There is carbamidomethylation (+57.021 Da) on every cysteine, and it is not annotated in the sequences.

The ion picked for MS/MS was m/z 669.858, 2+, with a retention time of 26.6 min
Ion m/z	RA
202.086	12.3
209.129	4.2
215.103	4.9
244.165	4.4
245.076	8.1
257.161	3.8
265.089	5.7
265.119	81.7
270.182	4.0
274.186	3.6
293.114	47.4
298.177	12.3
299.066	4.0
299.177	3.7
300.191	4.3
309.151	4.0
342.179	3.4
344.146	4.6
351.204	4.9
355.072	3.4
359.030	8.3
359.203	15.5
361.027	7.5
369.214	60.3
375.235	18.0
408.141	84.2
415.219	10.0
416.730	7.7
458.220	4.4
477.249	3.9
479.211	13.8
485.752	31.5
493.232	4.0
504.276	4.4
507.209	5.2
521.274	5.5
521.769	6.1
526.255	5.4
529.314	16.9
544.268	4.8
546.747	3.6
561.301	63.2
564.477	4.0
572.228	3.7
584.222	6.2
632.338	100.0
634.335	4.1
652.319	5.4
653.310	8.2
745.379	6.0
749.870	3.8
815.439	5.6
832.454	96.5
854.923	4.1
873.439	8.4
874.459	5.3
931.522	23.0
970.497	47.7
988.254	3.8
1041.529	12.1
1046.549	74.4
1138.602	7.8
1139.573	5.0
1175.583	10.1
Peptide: K(+72.02)PAPGATDAVPSR
Certainty: 0.90
Modifications: lactylation on K1; Theoretical neutral mass: 1337.6939 Da; Share of listed intensity explained: 22%; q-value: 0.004; Protein match: RNA polymerase II elongation factor ELL (ELL, P55199); Residues: 164-176; Protein's organism: Homo sapiens; Measured neutral mass: 1337.701 Da
Matched peaks: 359.203 is y3, 529.314 is y5, 745.379 is y7, 873.439 is y9, 970.497 is y10, 485.752 is y10²⁺, 1041.529 is y11, 521.274 is y11²⁺, 1138.602 is y12, 298.177 is b2, 369.214 is b3, 342.179 is y3-NH3, 351.204 is b3-H2O, 270.182 is a2

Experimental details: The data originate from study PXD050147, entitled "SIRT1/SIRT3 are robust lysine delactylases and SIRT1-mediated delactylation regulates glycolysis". The sample material stems from Homo sapiens. The digestion used trypsin. The instrument was Q Exactive HF, and the fragmentation method was HCD.